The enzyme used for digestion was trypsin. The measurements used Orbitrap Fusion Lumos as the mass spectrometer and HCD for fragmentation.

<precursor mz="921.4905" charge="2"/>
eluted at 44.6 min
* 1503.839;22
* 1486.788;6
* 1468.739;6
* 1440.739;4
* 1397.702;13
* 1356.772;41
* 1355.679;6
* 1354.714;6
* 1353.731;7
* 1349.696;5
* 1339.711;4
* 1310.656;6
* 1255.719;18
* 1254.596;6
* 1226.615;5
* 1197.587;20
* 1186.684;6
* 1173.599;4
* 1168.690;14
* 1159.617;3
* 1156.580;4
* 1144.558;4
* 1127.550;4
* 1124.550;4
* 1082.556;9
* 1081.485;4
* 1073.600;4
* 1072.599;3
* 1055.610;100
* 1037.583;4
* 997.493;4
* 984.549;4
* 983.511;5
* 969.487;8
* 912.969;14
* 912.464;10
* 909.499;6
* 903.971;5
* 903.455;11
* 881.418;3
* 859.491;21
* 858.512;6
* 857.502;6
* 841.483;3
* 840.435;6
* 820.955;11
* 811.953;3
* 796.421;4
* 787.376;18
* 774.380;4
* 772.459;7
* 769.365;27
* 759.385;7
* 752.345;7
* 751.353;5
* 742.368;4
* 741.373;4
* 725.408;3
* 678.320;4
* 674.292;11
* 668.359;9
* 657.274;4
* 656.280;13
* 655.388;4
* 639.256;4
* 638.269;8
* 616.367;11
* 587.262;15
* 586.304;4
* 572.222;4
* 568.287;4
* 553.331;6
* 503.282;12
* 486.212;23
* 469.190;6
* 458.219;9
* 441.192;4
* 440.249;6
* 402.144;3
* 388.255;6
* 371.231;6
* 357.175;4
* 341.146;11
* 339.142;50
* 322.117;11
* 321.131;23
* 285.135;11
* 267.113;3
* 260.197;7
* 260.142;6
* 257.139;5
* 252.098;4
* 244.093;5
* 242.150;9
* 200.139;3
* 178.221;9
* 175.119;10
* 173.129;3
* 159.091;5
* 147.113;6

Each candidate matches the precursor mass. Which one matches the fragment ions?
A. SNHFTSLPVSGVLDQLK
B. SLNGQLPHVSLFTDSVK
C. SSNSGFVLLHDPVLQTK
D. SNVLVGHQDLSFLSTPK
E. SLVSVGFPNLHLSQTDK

Candidate A: SNHFTSLPVSGVLDQLK.

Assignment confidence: 99%
Assigned peaks: [(147.113, "y1"), (260.197, "y2"), (388.255, "y3"), (503.282, "y4"), (616.367, "y5"), (772.459, "y7"), (859.491, "y8"), (1055.610, "y10"), (1168.690, "y11"), (1255.719, "y12"), (1356.772, "y13"), (1503.839, "y14"), (820.955, "y15^2"), (339.142, "b3"), (486.212, "b4"), (587.262, "b5"), (674.292, "b6"), (787.376, "b7"), (1127.550, "b11"), (1226.615, "b12"), (1339.711, "b13"), (371.231, "y3-NH3"), (841.483, "y8-H2O"), (811.953, "y15-H2O^2"), (321.131, "b3-H2O"), (322.117, "b3-NH3"), (469.190, "b4-NH3"), (656.280, "b6-H2O"), (769.365, "b7-H2O"), (458.219, "a4"), (759.385, "a7"), (912.969, "parent-NH3^2"), (242.150, "int QL"), (244.093, "int DQ"), (257.139, "int HF-CO"), (285.135, "int HF"), (357.175, "int LDQ"), (440.249, "int PVSGV"), (553.331, "int PVSGVL")]